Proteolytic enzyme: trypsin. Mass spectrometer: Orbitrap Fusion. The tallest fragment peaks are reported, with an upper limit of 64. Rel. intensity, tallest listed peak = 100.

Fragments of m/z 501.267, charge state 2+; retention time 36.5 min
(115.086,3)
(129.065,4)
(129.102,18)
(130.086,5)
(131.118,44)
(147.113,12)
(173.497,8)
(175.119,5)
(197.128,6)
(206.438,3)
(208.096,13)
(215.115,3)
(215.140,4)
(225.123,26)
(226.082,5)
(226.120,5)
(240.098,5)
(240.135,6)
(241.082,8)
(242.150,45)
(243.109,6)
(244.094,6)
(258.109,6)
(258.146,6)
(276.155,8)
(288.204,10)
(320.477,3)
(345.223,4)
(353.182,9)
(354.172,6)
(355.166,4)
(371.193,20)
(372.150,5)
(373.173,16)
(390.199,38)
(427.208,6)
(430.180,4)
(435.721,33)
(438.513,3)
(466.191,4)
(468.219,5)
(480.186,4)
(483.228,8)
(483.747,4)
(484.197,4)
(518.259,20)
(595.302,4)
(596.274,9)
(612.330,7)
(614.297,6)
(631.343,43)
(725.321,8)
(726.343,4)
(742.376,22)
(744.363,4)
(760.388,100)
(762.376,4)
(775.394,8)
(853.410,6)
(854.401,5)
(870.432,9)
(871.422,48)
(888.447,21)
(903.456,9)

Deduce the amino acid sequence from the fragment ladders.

The precursor ion (m/z 501.267, charge 2+) has a neutral mass of 1000.519 Da.

y series, C-terminal residue first, counted from water plus a proton (19.018):
y1 147.113: +128.095 = K
y2 276.155: +129.042 = E
y3 390.199: +114.044 = N
y4 518.259: +128.060 = Q
y5 631.343: +113.084 = L/I
y6 760.388: +129.045 = E
y7 888.447: +128.059 = Q
From: last y ion; to: whole peptide (MH+); difference: 113.08 = L/I

For the b series, read from the N-terminus and start from a proton (1.007):
b2 242.150: +241.143 = maybe L/I + Q; order not shown
b3 371.193: +129.043 = E
b5 612.330: +241.137 = maybe L/I + Q; order not shown
What remains between the final b ion and the whole peptide (MH+, less water)? 371.19 = an unresolved gap

We match the spectrum to IQELQNEK, calculated mass 1000.519 Da. Telling L from I takes more than these masses.

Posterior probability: 99%
Fragment annotation: y6 (760.388), y7-17 (871.422), b2 (242.150), y5 (631.343), y3 (390.199), y7-18^2+ (435.721), b2-17 (225.123), y6-18 (742.376), y7 (888.447), y4 (518.259), b3 (371.193), y1-18 (129.102), y3-17 (373.173), y1 (147.113), y7-18 (870.432), b3-18 (353.182), y2 (276.155), b5 (612.330), int QN (243.109), y2-18 (258.146), b3-17 (354.172), int QE (258.109), int NE (244.094), int NE-18 (226.082), y1-17 (130.086), int QE-18 (240.098), int QNE (372.150), b5-17 (595.302), int QN-28 (215.115)